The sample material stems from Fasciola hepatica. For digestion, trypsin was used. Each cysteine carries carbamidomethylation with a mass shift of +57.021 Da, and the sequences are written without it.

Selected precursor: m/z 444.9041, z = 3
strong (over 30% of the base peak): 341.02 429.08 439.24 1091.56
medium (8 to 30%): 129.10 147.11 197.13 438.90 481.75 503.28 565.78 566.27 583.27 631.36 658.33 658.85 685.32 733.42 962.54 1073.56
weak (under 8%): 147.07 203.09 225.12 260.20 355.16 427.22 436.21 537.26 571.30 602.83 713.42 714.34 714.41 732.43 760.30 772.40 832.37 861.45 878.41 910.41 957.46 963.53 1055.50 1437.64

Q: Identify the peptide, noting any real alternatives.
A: QLETETKNELK, 0.99

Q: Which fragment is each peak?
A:
- 147.11: y1 +K
- 260.20: y2 +L
- 503.28: y4 +NE
- 732.43: y6 +TK
- 861.45: y7 +E
- 1091.56: y9 +ET
- 602.83: y10^2 +L
- 537.26: b9^2
- 129.10: y1-18
- 714.41: y6-18
- 1073.56: y9-18
- 225.12: b2-17
- 583.27: b5-18
- 1055.50: b9-18
- 438.90: precursor-18^3
- 439.24: precursor-17^3

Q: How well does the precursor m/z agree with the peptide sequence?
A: Calculated m/z: 444.9050; error: -2.1 ppm.